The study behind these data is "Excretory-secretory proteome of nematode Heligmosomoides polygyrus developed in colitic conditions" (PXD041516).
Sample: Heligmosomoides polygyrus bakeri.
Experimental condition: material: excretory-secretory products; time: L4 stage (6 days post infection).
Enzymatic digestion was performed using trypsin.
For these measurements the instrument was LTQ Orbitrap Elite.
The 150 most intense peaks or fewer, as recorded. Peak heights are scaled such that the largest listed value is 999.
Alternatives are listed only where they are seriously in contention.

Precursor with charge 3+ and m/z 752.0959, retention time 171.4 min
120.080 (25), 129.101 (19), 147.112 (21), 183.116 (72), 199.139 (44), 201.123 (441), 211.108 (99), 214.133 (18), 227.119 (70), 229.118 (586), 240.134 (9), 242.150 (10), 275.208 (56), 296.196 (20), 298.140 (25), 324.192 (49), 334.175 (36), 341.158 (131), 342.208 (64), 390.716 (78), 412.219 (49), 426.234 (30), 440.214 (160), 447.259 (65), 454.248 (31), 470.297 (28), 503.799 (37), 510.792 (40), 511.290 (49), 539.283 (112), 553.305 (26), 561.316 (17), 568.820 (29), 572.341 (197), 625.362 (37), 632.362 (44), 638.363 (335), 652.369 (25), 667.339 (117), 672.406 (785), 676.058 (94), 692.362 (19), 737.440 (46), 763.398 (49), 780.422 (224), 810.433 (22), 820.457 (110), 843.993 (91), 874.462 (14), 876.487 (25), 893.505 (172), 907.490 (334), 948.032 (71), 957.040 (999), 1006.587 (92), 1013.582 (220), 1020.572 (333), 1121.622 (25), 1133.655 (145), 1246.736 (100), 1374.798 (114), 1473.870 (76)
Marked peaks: 147.112: y1 +K; 275.208: y2 +K; 572.341: y5 +PAE; 820.457: y7 +FT; 907.490: y8 +S; 454.248: y8 2+; 1020.572: y9 +L; 510.792: y9 2+; 1133.655: y10 +I; 1246.736: y11 +L; 1374.798: y12 +Q; 1473.870: y13 +V; 737.440: y13 2+; 843.993: y15 2+ +NV; 957.040: y17 2+ +PE; 638.363: y17 3+; 1013.582: y18 2+ +L; 676.058: y18 3+; 229.118: b2 +EV; 1121.622: b10; 129.101: y1-H2O; 948.032: y17-H2O 2+; 211.108: b2-H2O; 324.192: b3-H2O; 763.398: b7-H2O; 201.123: a2; 242.150: int QL; 298.140: int PAE; 426.234: int PAEK; 440.214: int PENV; 539.283: int PENVV; 667.339: int PENVVQ; 120.080: immonium F; 511.290: y9 2+ 13C
Ranked matches:
* EVLPENVVQLILSFTPAEKK (confident)
PTMs: none; Monoisotopic mass: 2253.2620 Da; Share of listed intensity explained: 70%; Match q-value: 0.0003; Precursor neutral mass: 2253.266 Da; Residues the ladder does not order: E1-V2, P4-E5, N6-V7, F14-T15, P16-E18